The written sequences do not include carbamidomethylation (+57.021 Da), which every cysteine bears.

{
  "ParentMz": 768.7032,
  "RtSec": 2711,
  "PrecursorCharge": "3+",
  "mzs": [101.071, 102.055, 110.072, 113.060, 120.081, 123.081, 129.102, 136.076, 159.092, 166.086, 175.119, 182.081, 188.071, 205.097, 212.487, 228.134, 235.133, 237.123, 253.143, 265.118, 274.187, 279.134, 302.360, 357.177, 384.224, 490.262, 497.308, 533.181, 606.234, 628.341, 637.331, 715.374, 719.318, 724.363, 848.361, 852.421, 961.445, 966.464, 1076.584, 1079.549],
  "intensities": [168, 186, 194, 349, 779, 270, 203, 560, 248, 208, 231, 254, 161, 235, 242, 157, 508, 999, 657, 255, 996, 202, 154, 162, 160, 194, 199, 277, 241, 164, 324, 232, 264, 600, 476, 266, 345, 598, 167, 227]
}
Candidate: TYPGYCQIEIINQSFTDVR 0.99
Mods: only the fixed ones
Calculated mass: 2303.0892 Da
From protein: VirK protein (C3928_04335, A0A0C9PG21)
Location: 42-60
Organism: Legionella pneumophila
Peptide ends: one end was not made by the enzyme
Assigned peaks: Q immonium at 101.071, E immonium at 102.055, F immonium at 120.081, Y immonium at 136.076, y1 at 175.119, internal IN at 228.134, a2 at 237.123, b2 at 265.118, y2 at 274.187, y4 at 490.262, internal PGYCQ at 606.234, y5 at 637.331, internal PGYCQI at 719.318, y6 at 724.363, y7 at 852.421, y8 at 966.464, y9 at 1079.549

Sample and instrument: This sample is of Legionella pneumophila origin. The protein sample was treated with trypsin for digestion. Setup: Q Exactive, HCD.